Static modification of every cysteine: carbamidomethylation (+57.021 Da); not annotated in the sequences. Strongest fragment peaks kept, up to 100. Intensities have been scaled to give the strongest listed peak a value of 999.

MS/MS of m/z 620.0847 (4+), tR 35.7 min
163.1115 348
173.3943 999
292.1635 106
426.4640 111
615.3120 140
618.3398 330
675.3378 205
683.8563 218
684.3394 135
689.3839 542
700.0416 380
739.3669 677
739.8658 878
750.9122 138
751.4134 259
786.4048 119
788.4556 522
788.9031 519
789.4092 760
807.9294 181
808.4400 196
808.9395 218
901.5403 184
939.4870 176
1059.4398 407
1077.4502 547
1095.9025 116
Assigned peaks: 689.38 -> y7 | 788.46 -> y8 | 901.54 -> y9 | 675.34 -> b14^2+ | 739.37 -> b15^2+ | 788.90 -> b16^2+ | 739.87 -> b15^2+ isotope | 789.41 -> b16^2+ isotope
First choice: GLSPAGHYHSLSAAQVIVAASIAEK, very likely, 90%
Monoisotopic mass: 2476.3074 Da | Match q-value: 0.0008 | From protein: Endolytic murein transglycosylase (mltG, A0A0D8FXI7) | Precursor neutral mass: 2476.310 Da | Cleavage: one end was not made by the enzyme

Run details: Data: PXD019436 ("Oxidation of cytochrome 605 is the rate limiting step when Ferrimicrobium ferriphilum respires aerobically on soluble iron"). Sample from Ferrimicrobium acidiphilum DSM 19497. Protease for the digest: trypsin. Instrument = Orbitrap Fusion; fragmentation = HCD.